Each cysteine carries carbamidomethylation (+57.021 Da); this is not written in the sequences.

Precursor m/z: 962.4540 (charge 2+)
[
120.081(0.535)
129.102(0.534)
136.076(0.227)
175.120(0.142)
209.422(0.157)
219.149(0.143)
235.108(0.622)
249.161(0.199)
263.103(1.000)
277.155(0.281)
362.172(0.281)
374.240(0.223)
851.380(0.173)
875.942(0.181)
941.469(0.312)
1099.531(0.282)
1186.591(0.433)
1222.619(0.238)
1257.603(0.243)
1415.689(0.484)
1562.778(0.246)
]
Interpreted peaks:
ion	m/z
immonium F	120.081
y1-H2O	129.102
immonium Y	136.076
a2	235.108
b2	263.103
b3	362.172
y4	374.240
y8	941.469
y10	1099.531
y11	1186.591
y12	1257.603
y14	1415.689
y15	1562.778
Call: DFVFGTASSAYQFEGAVK
Confidence: high
Source protein: Beta-glucosidase (LOC101256510, A0A3Q7EAX7)
Location: 38-55
Taxon: Solanum lycopersicum
Order not shown by the fragments: D1-F2, G5-T6, S9-A10, Y11-E14, G15-K18

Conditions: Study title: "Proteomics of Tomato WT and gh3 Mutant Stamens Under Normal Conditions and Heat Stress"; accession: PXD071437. The biological source of the sample is Solanum lycopersicum. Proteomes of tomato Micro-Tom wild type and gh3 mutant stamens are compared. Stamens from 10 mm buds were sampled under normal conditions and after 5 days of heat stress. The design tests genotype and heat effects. Recorded for this sample: strain: Micro-Tom; material: stamens from 10 mm floral buds. Digested with trypsin. Instrument: Q Exactive.